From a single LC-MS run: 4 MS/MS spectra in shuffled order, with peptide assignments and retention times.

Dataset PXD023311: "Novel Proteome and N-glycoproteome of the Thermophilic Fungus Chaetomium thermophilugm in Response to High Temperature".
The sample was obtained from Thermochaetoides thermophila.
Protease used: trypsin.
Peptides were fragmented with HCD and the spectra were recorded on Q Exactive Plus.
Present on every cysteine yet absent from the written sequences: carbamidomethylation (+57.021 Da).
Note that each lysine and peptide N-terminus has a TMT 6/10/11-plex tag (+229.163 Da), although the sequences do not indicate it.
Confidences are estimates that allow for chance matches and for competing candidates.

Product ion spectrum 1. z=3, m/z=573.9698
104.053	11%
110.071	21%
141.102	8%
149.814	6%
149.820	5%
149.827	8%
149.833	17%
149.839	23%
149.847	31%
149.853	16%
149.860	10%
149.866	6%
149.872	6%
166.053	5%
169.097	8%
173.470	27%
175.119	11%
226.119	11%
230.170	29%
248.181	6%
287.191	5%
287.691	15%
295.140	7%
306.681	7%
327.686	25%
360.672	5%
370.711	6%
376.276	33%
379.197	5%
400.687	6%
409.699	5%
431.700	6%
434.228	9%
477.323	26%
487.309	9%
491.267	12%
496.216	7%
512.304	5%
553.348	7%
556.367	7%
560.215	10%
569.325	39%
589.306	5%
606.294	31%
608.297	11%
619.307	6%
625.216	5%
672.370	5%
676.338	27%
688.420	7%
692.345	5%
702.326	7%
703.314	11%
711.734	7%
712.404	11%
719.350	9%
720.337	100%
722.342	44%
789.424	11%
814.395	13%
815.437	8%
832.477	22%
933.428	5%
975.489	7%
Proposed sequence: SSSN[Deamidated]NPAGSNPTK - 0.95
Interpreted peaks:
226.12 → PAG internal
230.17 → intact tag
287.69 → y3++
376.28 → y1+
477.32 → y2+
491.27 → b3+
556.37 → y3-H2O+
606.29 → b4+
688.42 → y4+
692.35 → a5+
702.33 → b5-H2O+
703.31 → b5-NH3+
720.34 → b5+
832.48 → y6+
RT (min): 13.1

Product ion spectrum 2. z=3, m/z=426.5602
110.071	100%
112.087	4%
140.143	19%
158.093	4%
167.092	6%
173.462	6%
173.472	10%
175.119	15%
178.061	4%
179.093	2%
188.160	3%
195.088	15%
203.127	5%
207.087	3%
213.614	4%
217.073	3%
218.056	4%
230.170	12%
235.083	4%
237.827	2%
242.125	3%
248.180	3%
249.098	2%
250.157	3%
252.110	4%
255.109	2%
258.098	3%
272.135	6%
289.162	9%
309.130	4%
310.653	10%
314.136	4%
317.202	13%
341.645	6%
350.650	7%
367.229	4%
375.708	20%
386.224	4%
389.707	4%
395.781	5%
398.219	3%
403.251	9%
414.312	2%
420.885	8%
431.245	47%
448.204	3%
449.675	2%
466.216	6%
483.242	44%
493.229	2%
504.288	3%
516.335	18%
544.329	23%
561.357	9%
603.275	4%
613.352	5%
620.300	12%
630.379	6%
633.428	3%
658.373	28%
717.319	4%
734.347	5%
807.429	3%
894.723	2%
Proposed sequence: SNLNHGHNR - 0.99
Interpreted peaks:
110.07 → immonium H
112.09 → immonium R-NH3
158.09 → y1-NH3+
167.09 → HG-CO internal
175.12 → y1+
195.09 → HG internal
213.61 → y3++
230.17 → intact tag
242.13 → y4++
252.11 → NH internal
272.14 → y2-NH3+
289.16 → y2+
309.13 → NHG internal
310.65 → y5++
317.20 → b1+
389.71 → b5-NH3++
398.22 → b5++
403.25 → a2+
420.89 → parent-NH3+++
431.25 → b2+
466.22 → y4-NH3+
483.24 → y4+
516.34 → a3+
544.33 → b3+
603.28 → y5-NH3+
620.30 → y5+
630.38 → a4+
658.37 → b4+
717.32 → y6-NH3+
734.35 → y6+
RT (min): 6.5

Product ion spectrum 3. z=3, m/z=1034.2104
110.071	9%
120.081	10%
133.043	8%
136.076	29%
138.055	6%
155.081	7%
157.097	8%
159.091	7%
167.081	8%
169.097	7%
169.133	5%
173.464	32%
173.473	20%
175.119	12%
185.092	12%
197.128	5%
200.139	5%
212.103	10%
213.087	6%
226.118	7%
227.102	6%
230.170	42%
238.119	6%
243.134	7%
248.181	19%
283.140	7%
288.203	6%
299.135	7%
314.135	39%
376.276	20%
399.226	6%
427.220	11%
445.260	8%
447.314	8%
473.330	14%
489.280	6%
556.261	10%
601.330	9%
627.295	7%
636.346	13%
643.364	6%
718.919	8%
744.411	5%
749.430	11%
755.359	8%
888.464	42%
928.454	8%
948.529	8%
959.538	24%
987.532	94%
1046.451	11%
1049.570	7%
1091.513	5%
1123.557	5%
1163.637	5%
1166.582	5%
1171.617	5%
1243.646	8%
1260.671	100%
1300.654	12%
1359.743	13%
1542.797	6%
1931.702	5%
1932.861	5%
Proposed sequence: ACPTTSGVPAEIEAQVPNSNVIFSNIR - 0.99
Interpreted peaks:
120.08 → immonium F
133.04 → immonium C(cam)
175.12 → y1+
230.17 → intact tag
288.20 → y2+
299.14 → PNS internal
489.28 → y4+
636.35 → y5+
744.41 → y13++
749.43 → y6+
1049.57 → y9+
1163.64 → y10+
1171.62 → b10+
1243.65 → y11-NH3+
1260.67 → y11+
1300.65 → b11+
1359.74 → y12+
1542.80 → b13+
RT (min): 31.8

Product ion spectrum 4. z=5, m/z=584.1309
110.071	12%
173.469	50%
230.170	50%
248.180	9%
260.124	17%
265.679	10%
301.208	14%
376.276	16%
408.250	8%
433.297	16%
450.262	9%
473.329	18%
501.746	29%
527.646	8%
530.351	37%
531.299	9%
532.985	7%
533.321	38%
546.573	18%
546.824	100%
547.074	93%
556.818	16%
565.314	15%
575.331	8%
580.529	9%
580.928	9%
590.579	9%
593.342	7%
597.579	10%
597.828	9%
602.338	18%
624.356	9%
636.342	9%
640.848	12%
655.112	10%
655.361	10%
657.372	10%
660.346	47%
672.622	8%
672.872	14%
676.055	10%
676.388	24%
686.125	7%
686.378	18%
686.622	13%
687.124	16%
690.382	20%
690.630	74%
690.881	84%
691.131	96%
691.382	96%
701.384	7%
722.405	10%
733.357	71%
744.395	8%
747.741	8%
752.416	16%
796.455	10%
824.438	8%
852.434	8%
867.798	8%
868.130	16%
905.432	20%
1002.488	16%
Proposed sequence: ATESN[Deamidated]GGKDQKPAEREPGK - 0.95
Interpreted peaks:
230.17 → intact tag
265.68 → y3++
301.21 → b1+
376.28 → y1+
408.25 → y5++
433.30 → y2+
530.35 → y3+
531.30 → b3+
533.32 → y10+++
556.82 → y8++
580.53 → parent-H2O^5
602.34 → b11+++
660.35 → b9++
701.38 → b14+++
733.36 → b5+
RT (min): 13.2